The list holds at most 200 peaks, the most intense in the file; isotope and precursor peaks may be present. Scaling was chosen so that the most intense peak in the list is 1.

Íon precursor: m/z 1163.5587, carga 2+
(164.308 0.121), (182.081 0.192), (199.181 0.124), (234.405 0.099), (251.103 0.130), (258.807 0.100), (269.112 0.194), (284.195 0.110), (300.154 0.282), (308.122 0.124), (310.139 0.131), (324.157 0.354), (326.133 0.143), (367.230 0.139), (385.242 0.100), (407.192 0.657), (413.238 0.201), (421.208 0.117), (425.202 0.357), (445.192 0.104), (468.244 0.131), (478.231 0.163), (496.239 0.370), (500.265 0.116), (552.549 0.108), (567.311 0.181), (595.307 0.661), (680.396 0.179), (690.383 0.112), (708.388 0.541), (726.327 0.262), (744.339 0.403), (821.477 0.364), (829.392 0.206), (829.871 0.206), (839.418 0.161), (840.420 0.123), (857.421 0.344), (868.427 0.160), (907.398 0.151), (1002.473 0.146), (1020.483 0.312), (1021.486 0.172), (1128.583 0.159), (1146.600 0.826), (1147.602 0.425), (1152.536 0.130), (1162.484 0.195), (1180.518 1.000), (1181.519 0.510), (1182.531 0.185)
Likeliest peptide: EGILSDEIYC(+57.02)PPETAVLLGSY
Posterior probability: 0.99
Formula: C104H160N22O36S
Source protein: Ezrin (EZR, P15311)
Specificity: one end was not made by the enzyme
Stretches of unproven order: E1-I3, D6-E7, P11-L18
Fragment ions: 182.081: y1 | 269.112: y2 | 326.133: y3 | 1146.600: y11 | 300.154: b3 | 413.238: b4 | 500.265: b5 | 744.339: b7 | 857.421: b8 | 1020.483: b9 | 1180.518: b10 | 251.103: y2-18 | 308.122: y3-18 | 421.208: y4-18 | 1128.583: y11-18 | 726.327: b7-18 | 839.418: b8-18 | 1002.473: b9-18 | 385.242: a4 | 284.195: int GIL | 324.157: int PPE | 425.202: int PPET | 445.192: int LSDE | 496.239: int PPETA | 595.307: int PPETAV | 840.420: b8-18 iso1 | 1021.486: b9 iso1 | 1147.602: y11 iso1 | 1181.519: b10 iso1 | 1182.531: b10 iso2

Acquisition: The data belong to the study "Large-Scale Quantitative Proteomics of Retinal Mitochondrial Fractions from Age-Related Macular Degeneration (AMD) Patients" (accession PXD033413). The origin of the sample is Homo sapiens. Conditions of this sample: material: retinal pigment epithelium, organelle-enriched fraction; clinical group: no AMD (Minnesota Grading System stage 1). Protease for the digest: trypsin. Instrument for these spectra: Orbitrap Fusion Lumos.